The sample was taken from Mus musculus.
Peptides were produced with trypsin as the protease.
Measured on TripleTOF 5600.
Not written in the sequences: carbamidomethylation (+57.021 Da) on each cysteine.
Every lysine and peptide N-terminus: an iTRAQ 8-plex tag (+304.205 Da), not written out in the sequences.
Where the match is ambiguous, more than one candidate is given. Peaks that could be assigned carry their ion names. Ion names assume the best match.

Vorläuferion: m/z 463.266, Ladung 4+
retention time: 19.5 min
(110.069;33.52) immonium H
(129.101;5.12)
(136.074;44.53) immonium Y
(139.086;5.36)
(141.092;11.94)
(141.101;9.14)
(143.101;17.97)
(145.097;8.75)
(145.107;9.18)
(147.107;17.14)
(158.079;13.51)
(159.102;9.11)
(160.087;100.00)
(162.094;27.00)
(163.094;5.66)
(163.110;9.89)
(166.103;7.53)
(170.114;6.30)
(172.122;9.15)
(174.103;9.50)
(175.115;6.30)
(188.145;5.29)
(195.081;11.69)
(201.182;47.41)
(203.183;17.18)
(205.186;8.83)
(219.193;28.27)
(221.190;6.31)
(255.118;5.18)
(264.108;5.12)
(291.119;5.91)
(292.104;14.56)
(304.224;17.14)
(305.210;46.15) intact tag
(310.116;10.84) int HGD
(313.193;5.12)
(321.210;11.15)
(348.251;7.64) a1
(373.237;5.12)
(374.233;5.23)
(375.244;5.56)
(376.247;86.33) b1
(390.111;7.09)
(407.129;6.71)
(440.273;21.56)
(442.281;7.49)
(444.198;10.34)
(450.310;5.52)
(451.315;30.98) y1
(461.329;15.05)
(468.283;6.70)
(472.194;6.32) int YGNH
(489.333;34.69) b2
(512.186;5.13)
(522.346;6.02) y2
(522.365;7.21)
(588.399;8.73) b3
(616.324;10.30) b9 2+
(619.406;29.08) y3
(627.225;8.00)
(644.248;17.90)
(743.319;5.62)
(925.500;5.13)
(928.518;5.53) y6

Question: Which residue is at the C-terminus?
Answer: Lysine, symbol K.

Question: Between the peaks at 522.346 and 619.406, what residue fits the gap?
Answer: The step is 97.060; proline (P) has residue mass 97.053 and matches it.

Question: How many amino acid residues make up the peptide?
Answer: Length: 12 residues.

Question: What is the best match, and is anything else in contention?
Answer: ALVYGNHGDPAK (0.99)

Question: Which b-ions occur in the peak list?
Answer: b1, b2, b3 and b9.

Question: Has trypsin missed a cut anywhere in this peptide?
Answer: Zero.

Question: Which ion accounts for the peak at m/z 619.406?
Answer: The signal at m/z 619.406 is annotated y3: the last 3 residues (PAK), charge 1+.

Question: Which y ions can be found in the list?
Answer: y1, y2, y3 and y6.